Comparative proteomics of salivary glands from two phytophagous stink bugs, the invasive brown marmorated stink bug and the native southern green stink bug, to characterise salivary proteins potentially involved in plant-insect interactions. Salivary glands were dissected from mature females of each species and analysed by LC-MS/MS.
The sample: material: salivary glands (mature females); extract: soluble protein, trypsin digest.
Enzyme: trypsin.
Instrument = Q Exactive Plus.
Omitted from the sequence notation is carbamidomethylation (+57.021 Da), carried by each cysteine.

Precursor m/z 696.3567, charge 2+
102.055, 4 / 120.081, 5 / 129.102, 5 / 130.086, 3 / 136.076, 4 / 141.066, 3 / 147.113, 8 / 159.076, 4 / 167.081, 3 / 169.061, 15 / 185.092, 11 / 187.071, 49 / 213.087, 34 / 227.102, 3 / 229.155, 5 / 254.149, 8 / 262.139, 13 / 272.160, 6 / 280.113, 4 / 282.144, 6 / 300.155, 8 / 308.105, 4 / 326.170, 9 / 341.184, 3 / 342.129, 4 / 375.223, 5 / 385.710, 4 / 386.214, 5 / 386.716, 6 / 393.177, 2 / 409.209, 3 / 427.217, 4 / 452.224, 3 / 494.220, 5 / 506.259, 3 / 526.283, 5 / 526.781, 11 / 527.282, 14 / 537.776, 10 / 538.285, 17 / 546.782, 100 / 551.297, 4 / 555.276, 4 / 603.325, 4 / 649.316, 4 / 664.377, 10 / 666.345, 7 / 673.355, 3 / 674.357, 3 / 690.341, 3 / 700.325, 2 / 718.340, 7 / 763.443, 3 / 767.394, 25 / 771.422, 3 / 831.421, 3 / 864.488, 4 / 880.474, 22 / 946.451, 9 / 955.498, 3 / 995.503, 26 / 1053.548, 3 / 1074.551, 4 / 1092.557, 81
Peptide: EGLPDLTQYLDK (99%)
Mods: none
Explained intensity: 78%
Bond coverage: 10 of 11
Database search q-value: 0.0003
Order taken from the database: E1-G2
Labelled peaks:
102.055, 4 a1 / 120.081, 5 unassigned / 129.102, 5 y1-H2O / 130.086, 3 y1-NH3 / 136.076, 4 imm. Y / 141.066, 3 unassigned / 147.113, 8 y1 / 159.076, 4 a2 / 167.081, 3 unassigned / 169.061, 15 b2-H2O / 185.092, 11 internal-PD-CO / 187.071, 49 b2 / 213.087, 34 internal-PD / 227.102, 3 unassigned / 229.155, 5 unassigned / 254.149, 8 unassigned / 262.139, 13 y2 / 272.160, 6 a3 / 280.113, 4 unassigned / 282.144, 6 b3-H2O / 300.155, 8 b3 / 308.105, 4 unassigned / 326.170, 9 internal-LPD / 341.184, 3 unassigned / 342.129, 4 unassigned / 375.223, 5 y3 / 385.710, 4 unassigned / 386.214, 5 unassigned / 386.716, 6 unassigned / 393.177, 2 internal-TQY / 409.209, 3 unassigned / 427.217, 4 internal-PDLT / 452.224, 3 unassigned / 494.220, 5 b5-H2O / 506.259, 3 internal-LTQY / 526.283, 5 unassigned / 526.781, 11 unassigned / 527.282, 14 unassigned / 537.776, 10 y9-H2O^2+ / 538.285, 17 y4 / 546.782, 100 y9^2+ / 551.297, 4 unassigned / 555.276, 4 internal-PDLTQ / 603.325, 4 y10^2+ / 649.316, 4 y5-NH3 / 664.377, 10 unassigned / 666.345, 7 y5 / 673.355, 3 unassigned / 674.357, 3 unassigned / 690.341, 3 unassigned / 700.325, 2 unassigned / 718.340, 7 internal-PDLTQY / 763.443, 3 unassigned / 767.394, 25 y6 / 771.422, 3 unassigned / 831.421, 3 unassigned / 864.488, 4 unassigned / 880.474, 22 y7 / 946.451, 9 unassigned / 955.498, 3 unassigned / 995.503, 26 y8 / 1053.548, 3 unassigned / 1074.551, 4 y9-H2O / 1092.557, 81 y9